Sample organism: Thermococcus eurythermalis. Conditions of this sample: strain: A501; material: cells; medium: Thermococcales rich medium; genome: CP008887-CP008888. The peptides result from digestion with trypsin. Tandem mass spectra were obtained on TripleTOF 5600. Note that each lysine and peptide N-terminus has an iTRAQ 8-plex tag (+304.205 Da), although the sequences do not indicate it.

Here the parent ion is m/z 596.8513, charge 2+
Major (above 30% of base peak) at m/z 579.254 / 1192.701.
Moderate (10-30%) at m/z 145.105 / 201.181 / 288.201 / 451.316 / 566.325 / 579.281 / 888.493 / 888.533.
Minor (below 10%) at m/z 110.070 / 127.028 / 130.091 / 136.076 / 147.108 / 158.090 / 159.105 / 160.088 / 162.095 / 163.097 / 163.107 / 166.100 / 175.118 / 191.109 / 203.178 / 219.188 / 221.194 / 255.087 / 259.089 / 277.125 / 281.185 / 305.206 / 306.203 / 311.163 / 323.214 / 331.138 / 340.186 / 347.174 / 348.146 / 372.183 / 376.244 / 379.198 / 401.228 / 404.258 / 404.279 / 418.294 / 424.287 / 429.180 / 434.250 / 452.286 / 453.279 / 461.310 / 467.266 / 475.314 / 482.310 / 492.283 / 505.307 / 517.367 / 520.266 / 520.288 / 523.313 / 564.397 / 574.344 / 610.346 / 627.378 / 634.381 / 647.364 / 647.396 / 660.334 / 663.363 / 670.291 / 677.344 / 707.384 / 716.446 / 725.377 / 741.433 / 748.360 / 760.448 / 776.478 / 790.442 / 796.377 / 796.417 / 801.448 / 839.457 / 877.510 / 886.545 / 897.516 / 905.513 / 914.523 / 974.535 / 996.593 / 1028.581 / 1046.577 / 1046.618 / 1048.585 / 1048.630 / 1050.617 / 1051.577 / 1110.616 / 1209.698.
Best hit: FNPIELR (90%)
Elemental formula: C48[13C]7H89N14[15N]O14
Monoisotopic mass: 1191.6919 Da
Mass error: -3.2 ppm
Intensity explained: 22%
Backbone bonds with an ion: 4 of 6
Neutral mass: 1191.688 Da
Order not fixed by the main ion series: P3-E5
Fragment ions: 175.118 = y1 +R; 288.201 = y2 +L; 627.378 = y5 +PIE; 741.433 = y6 +N; 452.286 = b1 +F; 566.325 = b2 +N; 905.513 = b5 +PIE; 158.090 = y1-17; 610.346 = y5-17; 888.493 = b5-17; 424.287 = a1; 877.510 = a5; 1192.701 = parent